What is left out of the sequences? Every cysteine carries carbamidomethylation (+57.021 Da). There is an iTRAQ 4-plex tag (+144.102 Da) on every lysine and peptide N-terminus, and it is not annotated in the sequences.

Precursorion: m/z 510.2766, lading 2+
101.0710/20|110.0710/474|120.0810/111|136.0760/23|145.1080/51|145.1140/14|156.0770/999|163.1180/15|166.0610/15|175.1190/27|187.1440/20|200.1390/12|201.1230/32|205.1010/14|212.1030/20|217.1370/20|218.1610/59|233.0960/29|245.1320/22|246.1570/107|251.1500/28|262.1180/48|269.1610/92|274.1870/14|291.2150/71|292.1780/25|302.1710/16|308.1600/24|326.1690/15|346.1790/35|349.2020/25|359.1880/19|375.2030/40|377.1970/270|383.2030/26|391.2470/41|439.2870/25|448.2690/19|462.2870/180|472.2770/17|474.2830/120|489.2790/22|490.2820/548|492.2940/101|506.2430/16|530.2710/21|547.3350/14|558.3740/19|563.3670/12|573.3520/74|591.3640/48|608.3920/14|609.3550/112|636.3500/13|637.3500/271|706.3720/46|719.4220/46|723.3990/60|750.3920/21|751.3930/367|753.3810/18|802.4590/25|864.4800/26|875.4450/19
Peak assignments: 110.0710 Imm-H | 120.0810 Imm-F | 145.1080 tag ion | 156.0770 y1 | 217.1370 internal ML-28 | 218.1610 a1 | 245.1320 internal ML | 246.1570 b1 | 251.1500 y2-18 | 262.1180 internal FN | 269.1610 y2 | 349.2020 a2 | 359.1880 b2-18 | 375.2030 internal LFN | 377.1970 b2 | 383.2030 y3 | 462.2870 a3 | 490.2820 b3 | 506.2430 internal MLFN | 530.2710 y4 | 609.3550 a4 | 637.3500 b4 | 723.3990 a5 | 751.3930 b5 | 864.4800 b6
Assignment: TMLFNIH [98%]
Mods: only the fixed ones
Formula: C44[13C]3H74N11[15N]O11S
Calculated mass: 1018.5392 Da
Cleavages seen: 6 of 6
Neutral mass: 1018.539 Da
Order taken from the database: none

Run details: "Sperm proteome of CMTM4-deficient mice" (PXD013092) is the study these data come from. The sample comes from Mus musculus. The sample: material: sperm; itraq mix: Cmtm4 knockout and wild type. Proteolytic enzyme: trypsin. Acquisition instrument: Q Exactive.